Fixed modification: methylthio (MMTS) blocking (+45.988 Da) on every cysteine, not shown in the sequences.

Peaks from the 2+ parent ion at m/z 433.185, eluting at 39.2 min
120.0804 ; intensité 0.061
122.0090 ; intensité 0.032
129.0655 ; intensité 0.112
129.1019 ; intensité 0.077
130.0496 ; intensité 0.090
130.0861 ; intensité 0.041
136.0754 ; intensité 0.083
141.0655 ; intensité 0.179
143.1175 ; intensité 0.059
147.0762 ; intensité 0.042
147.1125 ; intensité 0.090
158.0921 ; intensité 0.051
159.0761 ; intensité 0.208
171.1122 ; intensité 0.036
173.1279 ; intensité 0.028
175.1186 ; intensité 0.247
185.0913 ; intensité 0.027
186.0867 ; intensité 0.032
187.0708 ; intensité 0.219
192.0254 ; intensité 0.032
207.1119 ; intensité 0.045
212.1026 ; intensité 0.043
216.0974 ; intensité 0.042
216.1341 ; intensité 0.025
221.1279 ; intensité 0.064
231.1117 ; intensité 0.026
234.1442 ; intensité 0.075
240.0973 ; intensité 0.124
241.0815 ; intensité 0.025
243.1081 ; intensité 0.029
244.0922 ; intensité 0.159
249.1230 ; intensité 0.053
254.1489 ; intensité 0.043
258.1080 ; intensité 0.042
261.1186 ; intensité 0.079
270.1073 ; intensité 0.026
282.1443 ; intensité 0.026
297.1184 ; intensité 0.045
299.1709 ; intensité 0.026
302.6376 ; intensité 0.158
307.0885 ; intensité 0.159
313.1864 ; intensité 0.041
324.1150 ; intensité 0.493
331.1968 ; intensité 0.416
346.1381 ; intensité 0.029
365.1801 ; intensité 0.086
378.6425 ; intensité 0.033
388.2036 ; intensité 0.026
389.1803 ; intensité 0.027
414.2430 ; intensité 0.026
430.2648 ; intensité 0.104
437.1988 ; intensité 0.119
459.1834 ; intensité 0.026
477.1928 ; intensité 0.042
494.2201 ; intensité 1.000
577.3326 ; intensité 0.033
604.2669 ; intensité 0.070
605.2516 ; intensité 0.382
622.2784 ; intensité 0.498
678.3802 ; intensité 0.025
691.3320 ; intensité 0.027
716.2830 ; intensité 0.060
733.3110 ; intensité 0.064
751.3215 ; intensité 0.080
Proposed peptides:
#1 GGEQGICR | 0.99
Mods: only the fixed ones
Molecular formula: C32H56N12O12S2
Bonds covered: 6 of 7
Precursor neutral mass: 864.355 Da
Ion assignments:
175.1186  y1
324.1150  y2
437.1988  y3
494.2201  y4
622.2784  y5
751.3215  y6
244.0922  b3
158.0921  y1-NH3
307.0885  y2-NH3
477.1928  y4-NH3
605.2516  y5-NH3
733.3110  y6-H2O
216.0974  a3
143.1175  int. GI-CO
159.0761  int. GE-CO
171.1122  int. GI
186.0867  int. QG
187.0708  int. GE
240.0973  int. EQ-H2O
258.1080  int. EQ
299.1709  int. QGI

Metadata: Material from Marchantia polymorpha was analysed. The peptides come from proteins digested with trypsin. The instrument was Orbitrap Exploris 480, and the fragmentation method was HCD.